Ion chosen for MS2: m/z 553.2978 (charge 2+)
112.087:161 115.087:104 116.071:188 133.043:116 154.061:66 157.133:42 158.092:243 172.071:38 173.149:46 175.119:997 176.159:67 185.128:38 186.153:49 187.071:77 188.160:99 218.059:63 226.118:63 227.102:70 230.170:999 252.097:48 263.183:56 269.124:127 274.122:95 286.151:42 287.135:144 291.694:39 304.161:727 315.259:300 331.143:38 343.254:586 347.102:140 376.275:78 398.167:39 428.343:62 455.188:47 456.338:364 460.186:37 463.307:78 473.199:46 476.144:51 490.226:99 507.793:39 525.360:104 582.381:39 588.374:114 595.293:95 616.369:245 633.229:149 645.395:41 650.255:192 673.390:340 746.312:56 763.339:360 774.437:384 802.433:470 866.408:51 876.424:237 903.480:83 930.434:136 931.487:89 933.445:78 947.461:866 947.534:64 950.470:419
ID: (+229.16)-LLC(+57.02)GEER (0.99)
Theoretical neutral mass: 1104.5800 Da | Bond coverage: 6 of 6 | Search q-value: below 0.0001 | Organism: Drosophila melanogaster | Neutral mass: 1104.581 Da
Identified fragments: imm. R-NH3 (112.087); imm. C(cam) (133.043); y1-NH3+ (158.092); y1+ (175.119); internal GE (187.071); internal C(+57.02)G (218.059); cleaved tag (230.170); internal LC(+57.02) (274.122); y2-H2O+ (286.151); y2-NH3+ (287.135); y2+ (304.161); a1+ (315.259); internal LC(+57.02)G (331.143); b1+ (343.254); internal C(+57.02)GE (347.102); a2+ (428.343); b2+ (456.338); internal LC(+57.02)GE (460.186); y4-NH3+ (473.199); internal C(+57.02)GEE (476.144); y4+ (490.226); a3+ (588.374); b3+ (616.369); y5-NH3+ (633.229); a4+ (645.395); y5+ (650.255); b4+ (673.390); y6-NH3+ (746.312); y6+ (763.339); a5+ (774.437); b5+ (802.433)

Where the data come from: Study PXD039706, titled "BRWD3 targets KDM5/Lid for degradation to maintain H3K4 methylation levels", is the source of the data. The sample derives from Drosophila melanogaster. Experimental condition: material: embryos; time: 18-24 h after egg laying; extract: anti-HA immunoprecipitation; mixed conditions: BRWD3-HA IP and Oregon-R control IP, 3 replicates each. Enzyme: trypsin. MS/MS on Orbitrap Fusion, fragmentation by HCD.